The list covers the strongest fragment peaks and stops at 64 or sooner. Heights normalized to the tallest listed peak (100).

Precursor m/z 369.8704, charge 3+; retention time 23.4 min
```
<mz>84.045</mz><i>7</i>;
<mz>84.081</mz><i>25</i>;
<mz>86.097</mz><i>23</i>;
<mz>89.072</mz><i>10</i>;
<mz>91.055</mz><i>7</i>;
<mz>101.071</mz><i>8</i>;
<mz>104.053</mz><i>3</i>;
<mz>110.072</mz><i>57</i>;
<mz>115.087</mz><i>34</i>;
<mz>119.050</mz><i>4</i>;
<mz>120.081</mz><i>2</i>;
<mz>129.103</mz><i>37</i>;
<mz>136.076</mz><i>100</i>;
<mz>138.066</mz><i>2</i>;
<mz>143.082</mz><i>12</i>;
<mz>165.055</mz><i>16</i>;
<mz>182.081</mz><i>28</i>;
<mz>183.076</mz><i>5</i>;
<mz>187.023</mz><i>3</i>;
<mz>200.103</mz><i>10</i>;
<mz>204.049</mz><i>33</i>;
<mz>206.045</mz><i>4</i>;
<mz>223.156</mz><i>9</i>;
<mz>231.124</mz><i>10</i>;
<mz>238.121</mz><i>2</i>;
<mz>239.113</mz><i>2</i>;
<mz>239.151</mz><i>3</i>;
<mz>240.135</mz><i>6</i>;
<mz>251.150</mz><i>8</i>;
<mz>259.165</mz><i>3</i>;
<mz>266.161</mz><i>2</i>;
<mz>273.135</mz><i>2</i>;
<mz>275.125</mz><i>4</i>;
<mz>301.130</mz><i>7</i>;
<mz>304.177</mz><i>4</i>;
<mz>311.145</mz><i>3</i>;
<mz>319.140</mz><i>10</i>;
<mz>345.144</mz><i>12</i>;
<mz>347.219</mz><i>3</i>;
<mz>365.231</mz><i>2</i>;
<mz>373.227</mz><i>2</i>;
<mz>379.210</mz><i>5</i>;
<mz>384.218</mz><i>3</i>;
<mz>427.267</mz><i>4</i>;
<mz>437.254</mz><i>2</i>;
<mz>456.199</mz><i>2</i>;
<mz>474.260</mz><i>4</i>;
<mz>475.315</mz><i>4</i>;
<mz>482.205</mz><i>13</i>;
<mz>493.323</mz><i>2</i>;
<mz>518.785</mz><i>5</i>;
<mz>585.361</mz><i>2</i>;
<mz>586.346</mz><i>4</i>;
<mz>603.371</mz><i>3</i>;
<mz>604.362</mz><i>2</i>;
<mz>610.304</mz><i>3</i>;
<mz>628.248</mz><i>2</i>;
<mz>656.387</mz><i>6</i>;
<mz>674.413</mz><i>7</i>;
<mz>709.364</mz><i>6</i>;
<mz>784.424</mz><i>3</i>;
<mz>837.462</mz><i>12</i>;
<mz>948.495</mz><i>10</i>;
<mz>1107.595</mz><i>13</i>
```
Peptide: AAQKVKHYY (0.99)
Chemical formula: C52H78N14O13
Precursor error: +1.9 ppm
Matched intensity: 59%
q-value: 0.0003
Source protein: Pecanex-like protein 1 (PCNX1, Q96RV3)
Protein positions: 966-974
Taxon: Homo sapiens
Precursor neutral mass: 1106.589 Da
Labelled peaks:
immonium Q-NH3 84.045
immonium K-NH3 84.081
immonium Q 101.071
immonium H 110.072
a2 115.087
immonium Y 136.076
b2 143.082
y1 182.081
internal AQ 200.103
internal KH 266.161
internal HY-CO 273.135
internal HY 301.130
y2 345.144
internal VKH 365.231
b7-H2O++ 373.227
internal AQKV 427.267
y3 482.205
internal KVKH 493.323
y8++ 518.785
y4 610.304
y5 709.364
y6 837.462
y7-NH3 948.495
parent 1107.595

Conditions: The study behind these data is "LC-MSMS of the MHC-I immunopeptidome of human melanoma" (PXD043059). The sample was taken from Homo sapiens. Sample details: extract: MHC class I immunoprecipitated peptides. These peptides were analyzed without prior protease digestion. Note that the instrument was orbitrap.